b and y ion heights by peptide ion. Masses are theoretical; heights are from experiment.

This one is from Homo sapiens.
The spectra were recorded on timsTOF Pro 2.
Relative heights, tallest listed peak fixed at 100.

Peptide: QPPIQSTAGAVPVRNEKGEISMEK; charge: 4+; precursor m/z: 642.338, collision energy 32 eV
276.155 42 y2
407.196 46 y3
436.255 9 b4
494.228 32 y4
607.312 44 y5
710.367 34 y12++
758.893 63 y13++
758.915 17 b15++
793.376 16 y7
808.427 25 y14++
872.457 100 y16++
880.452 19 b9
907.975 36 y17++
921.471 33 y8
958.499 34 y18++
1002.015 45 y19++
1066.044 50 y20++

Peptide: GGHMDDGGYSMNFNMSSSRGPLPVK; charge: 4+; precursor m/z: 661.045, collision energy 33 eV
252.109 67 b3
343.234 33 y3
383.150 37 b4
498.177 50 b5
514.298 36 y10++
553.371 14 y5
579.819 66 y11++
610.392 47 y6
613.203 14 b6
636.840 56 y12++
670.225 37 b7
710.374 100 y13++
727.246 30 b8
767.396 81 y14++
832.916 39 y15++
853.525 16 y8
876.432 69 y16++
890.310 16 b9
940.557 14 y9
977.342 60 b10
1016.391 57 b19++
1027.589 29 y10
1108.382 14 b11
1158.630 50 y11
1272.673 77 y12

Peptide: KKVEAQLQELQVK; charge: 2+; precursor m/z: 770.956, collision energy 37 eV
257.197 59 b2
356.266 67 b3
374.240 28 y3
485.308 52 b4
487.324 25 y4
556.345 72 b5
616.366 38 y5
684.404 27 b6
744.425 72 y6
797.488 14 b7
857.509 52 y7
925.547 11 b8
985.568 11 y8
1054.589 12 b9
1056.605 100 y9
1167.673 22 b10
1185.647 37 y10
1284.716 45 y11
1295.732 35 b11

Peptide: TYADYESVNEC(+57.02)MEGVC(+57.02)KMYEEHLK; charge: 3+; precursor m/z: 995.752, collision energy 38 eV
260.197 71 y2
265.118 47 b2
336.155 34 b3
397.256 53 y3
451.182 52 b4
526.298 18 y4
614.246 18 b5
668.823 37 y10++
697.334 18 y11++
743.288 16 b6
929.389 16 b8
949.445 53 y7
971.912 37 y15++
1028.933 40 y16++
1078.468 71 y17++
1121.984 47 y18++
1186.505 100 y19++
1268.037 97 y20++
1325.550 98 y21++
1361.069 32 y22++
1393.660 84 y11
1653.743 39 y13

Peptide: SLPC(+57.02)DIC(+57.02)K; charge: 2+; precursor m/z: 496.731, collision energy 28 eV
307.143 62 y2
420.228 30 y3
458.207 72 b4
535.254 100 y4
695.285 99 y5
792.338 93 y6